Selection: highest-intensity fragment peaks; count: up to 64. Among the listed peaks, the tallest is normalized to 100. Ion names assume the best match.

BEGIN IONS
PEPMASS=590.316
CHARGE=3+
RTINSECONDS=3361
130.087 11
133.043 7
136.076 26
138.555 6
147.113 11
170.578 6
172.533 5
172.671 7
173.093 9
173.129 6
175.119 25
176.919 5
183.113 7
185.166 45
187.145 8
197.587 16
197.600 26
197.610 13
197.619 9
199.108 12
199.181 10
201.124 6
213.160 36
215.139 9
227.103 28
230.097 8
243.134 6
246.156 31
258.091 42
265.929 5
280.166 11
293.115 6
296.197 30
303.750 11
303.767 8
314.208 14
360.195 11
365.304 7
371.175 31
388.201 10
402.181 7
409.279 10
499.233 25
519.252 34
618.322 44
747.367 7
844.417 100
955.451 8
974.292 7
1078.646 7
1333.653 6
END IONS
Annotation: 133.043 immonium C(cam), 173.129 int(VT-CO), 175.119 y(1)+, 183.113 int(VT-H2O), 185.166 a(2)+, 187.145 int(TL-CO), 199.108 int(PE-CO), 201.124 int(VT), 213.160 b(2)+, 215.139 int(TL), 227.103 int(PE), 230.097 int(PC(cam)-CO), 246.156 y(2)+, 258.091 int(PC(cam)), 296.197 b(3)-H2O+, 314.208 b(3)+, 371.175 int(LPC(cam)), 402.181 int(C(cam)LQ), 409.279 b(4)-H2O+, 499.233 int(PC(cam)LQ), 519.252 y(5)+, 618.322 y(6)+, 747.367 y(7)+, 844.417 y(8)+, 955.451 y(9)-NH3+
Candidate: LVTLPC(cam)LQPEVGSEAR - high, 99%
Modifications: carbamidomethylation on C6 | Chemical formula: C76H129N21O25S | Calculated mass: 1767.9189 Da | Bond coverage: 8 of 15 | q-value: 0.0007 | Protein match: Periaxin (PRX, A0A3Q2I4C1) | Position in protein: 791-806 | Protein's organism: Equus caballus | Measured neutral mass: 1767.926 Da

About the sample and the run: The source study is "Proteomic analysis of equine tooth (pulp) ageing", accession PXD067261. The sample was sourced from Equus caballus. Sample conditions: material: dental pulp of cheek tooth; extract: guanidine hydrochloride extract. Digestion protease: trypsin. Note that the instrument was Q Exactive HF.